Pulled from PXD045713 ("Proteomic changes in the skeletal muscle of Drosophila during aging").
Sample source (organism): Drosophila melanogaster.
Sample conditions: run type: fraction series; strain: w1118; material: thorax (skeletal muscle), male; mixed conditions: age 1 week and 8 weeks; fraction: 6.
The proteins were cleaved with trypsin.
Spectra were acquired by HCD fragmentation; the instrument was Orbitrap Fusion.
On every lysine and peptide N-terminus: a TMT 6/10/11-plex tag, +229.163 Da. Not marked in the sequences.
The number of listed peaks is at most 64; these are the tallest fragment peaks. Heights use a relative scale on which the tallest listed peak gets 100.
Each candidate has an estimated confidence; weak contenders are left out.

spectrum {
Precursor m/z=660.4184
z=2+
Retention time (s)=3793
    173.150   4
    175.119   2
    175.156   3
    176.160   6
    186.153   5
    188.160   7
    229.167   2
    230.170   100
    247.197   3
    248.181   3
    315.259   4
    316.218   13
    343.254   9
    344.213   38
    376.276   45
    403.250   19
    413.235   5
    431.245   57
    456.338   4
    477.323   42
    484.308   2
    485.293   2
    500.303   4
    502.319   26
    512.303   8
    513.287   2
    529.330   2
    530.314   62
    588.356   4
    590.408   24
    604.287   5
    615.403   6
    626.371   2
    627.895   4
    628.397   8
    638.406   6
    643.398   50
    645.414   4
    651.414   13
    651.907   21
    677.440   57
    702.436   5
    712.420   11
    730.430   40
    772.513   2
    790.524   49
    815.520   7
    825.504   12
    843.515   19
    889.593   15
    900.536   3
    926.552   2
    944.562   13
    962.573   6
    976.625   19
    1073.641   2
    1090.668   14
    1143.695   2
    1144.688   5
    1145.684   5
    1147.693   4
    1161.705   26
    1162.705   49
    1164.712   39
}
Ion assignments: 376.28 [y1 +K], 477.32 [y2 +T], 590.41 [y3 +L], 677.44 [y4 +S], 790.52 [y5 +L], 889.59 [y6 +V], 976.63 [y7 +S], 344.21 [b1 +N], 431.25 [b2 +S], 530.31 [b3 +V], 643.40 [b4 +L], 730.43 [b5 +S], 843.52 [b6 +L], 944.56 [b7 +T], 772.51 [y5-H2O], 413.24 [b2-H2O], 512.30 [b3-H2O], 513.29 [b3-NH3], 626.37 [b4-NH3], 712.42 [b5-H2O], 825.50 [b6-H2O], 926.55 [b7-H2O], 316.22 [a1], 403.25 [a2], 502.32 [a3], 615.40 [a4], 702.44 [a5], 815.52 [a6], 651.41 [precursor-H2O 2+], 651.91 [precursor-NH3 2+], 230.17 [whole tag]
ID: NSVLSLTK
Confidence: 99%
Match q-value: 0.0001
Residues whose order the peaks leave open: none